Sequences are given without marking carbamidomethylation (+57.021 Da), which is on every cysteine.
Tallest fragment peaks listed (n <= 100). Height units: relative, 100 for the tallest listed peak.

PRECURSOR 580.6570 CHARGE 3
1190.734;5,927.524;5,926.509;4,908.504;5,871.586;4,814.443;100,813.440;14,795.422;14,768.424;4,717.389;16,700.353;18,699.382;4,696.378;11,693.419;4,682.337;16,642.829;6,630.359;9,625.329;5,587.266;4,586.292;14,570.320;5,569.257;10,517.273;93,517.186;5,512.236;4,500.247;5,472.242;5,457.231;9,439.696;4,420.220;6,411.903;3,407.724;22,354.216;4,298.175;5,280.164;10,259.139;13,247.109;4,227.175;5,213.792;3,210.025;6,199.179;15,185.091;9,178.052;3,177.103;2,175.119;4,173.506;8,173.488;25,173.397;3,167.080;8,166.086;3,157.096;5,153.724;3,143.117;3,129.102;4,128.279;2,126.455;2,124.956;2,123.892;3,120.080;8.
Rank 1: LIGSVDDLLPSLPASSR (prob. 99%)
Formula: C76H130N20O26; Calculated mass: 1738.9465 Da; Precursor mass error: +1.5 ppm; Matched intensity: 70%; Backbone bonds with an ion: 9 of 16; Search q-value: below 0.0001; Protein match: Protein-tyrosine kinase 2-beta (Ptk2b, Q9QVP9); Precursor neutral mass: 1738.949 Da; Residues whose order the peaks leave open: G3-D7, A14-S16
Ions assigned: y8 at 814.443; y5 at 517.273; y8++ at 407.724; b7 at 700.353; b7-H2O at 682.337; y7 at 717.389; a2 at 199.179; b8-H2O at 795.422; b8 at 813.440; y5++ at 259.139; int(LPS-H2O) at 280.164; int(DDLL) at 457.231; int(PS) at 185.091; y6 at 630.359; int(PS-H2O) at 167.080; y4 at 420.220; int(LPS) at 298.175; b9-H2O at 908.504; y5-NH3 at 500.247; b2 at 227.175; y9 at 927.524; int(PS-CO) at 157.096; y7-H2O at 699.382; b9 at 926.509; y1 at 175.119

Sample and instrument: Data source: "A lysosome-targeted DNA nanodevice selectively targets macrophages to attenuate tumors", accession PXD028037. Sample source (organism): Mus musculus. The study asks why tumor-associated macrophages cross-present antigens poorly, linking this to hyperactive lysosomal cysteine protease activity, and tests a lysosome-targeted DNA nanodevice (E64-DNA) that inhibits these proteases in mouse tumor models. Proteomics compared whole-cell lysates of M1 and M2 bone marrow-derived macrophages and sorted M1-like and M2-like tumor-associated macrophages. The enzyme used for digestion was trypsin. Acquired on Orbitrap Fusion Lumos with HCD.